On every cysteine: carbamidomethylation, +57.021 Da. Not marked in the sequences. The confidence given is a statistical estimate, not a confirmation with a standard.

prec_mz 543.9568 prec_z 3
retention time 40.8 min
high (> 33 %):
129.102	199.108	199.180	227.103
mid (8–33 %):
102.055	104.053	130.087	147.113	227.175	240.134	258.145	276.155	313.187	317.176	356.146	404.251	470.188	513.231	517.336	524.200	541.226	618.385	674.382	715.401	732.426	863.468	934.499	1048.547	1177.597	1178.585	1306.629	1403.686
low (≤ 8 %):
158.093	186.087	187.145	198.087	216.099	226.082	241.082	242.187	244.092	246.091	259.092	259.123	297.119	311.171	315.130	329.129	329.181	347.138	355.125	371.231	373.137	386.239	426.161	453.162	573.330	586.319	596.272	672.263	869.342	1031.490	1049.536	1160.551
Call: ILPEENAMNTLKEK, probability 99%
PTMs: none | Theoretical neutral mass: 1628.8444 Da | Intensity explained: 87% | Bonds covered: 12 of 13 | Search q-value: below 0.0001 | Order not fixed by the main ion series: none
Fragment annotation: 102.055 Imm-E, 104.053 Imm-M, 129.102 y1-18, 130.087 y1-17, 147.113 y1, 158.093 NA-28 internal, 186.087 NA internal, 198.087 NT-18 internal, 199.108 PE-28 internal, 199.180 a2, 216.099 NT internal, 226.082 EN-18 internal, 227.103 PE internal, 227.175 b2, 241.082 EE-18 internal, 242.187 LK internal, 244.092 EN internal, 246.091 MN internal, 258.145 y2-18, 259.092 EE internal, 276.155 y2, 297.119 ENA-18 internal, 311.171 NTL-18 internal, 315.130 ENA internal, 329.129 MNT-18 internal, 329.181 NTL internal, 347.138 MNT internal, 355.125 EEN-18 internal, 356.146 PEE internal, 371.231 LKE internal, 373.137 EEN internal, 386.239 y3-18, 404.251 y3, 470.188 PEEN internal, 517.336 y4, 541.226 PEENA internal, 618.385 y5, 672.263 PEENAM internal, 715.401 y6-17, 732.426 y6, 863.468 y7, 934.499 y8, 1048.547 y9, 1177.597 y10, 1306.629 y11, 1403.686 y12

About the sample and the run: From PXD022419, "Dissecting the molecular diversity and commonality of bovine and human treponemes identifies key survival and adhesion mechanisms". The sample: material: cell pellet. Digestion of the proteins employed trypsin. MS/MS acquired on Q Exactive.